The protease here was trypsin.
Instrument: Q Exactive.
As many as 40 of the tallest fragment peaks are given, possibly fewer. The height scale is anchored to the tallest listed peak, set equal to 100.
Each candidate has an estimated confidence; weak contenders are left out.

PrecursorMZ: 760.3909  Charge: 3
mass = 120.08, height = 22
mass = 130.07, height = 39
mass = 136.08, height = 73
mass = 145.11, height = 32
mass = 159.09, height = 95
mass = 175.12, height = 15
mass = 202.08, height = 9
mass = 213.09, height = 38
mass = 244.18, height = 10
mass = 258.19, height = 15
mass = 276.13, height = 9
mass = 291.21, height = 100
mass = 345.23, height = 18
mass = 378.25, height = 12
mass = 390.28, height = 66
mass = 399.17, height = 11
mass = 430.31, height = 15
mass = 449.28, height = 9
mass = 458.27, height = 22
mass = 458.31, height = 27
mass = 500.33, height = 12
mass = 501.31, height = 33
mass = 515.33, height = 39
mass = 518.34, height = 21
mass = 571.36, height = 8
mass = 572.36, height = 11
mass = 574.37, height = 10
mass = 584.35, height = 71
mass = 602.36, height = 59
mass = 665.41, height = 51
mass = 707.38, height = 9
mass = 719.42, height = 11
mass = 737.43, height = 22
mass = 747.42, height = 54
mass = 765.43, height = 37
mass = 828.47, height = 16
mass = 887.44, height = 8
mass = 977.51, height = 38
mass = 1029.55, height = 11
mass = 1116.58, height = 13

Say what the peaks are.
291.21 y1+ +K[+144.1021] | 390.28 y2+ +V | 518.34 y3+ +Q | 665.41 y4+ +F | 828.47 y5+ +Y | 1029.55 y7+ +SN | 1116.58 y8+ +S | 258.19 b1+ +[+144.1021]-L | 345.23 b2+ +S | 458.31 b3+ +L | 515.33 b4+ +G | 602.36 b5+ +S | 765.43 b6+ +Y | 977.51 b8+ +PD | 500.33 y3-H2O+ | 501.31 y3-NH3+ | 584.35 b5-H2O+ | 747.42 b6-H2O+ | 430.31 a3+ | 574.37 a5+ | 737.43 a6+ | 202.08 internal SN | 213.09 internal PD | 276.13 internal FQ | 399.17 internal PDW | 120.08 imm. F | 136.08 imm. Y | 159.09 imm. W | 145.11 whole tag

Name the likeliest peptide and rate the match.
[+144.1021]-LSLGSYPDWSSNYFQVK[+144.1021] [secure]

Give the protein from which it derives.
FAD synthase (Flad1, Q8R123), residues 213 to 229.

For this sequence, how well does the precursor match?
Since the calculated m/z is 760.3911, the error works out to -0.2 ppm.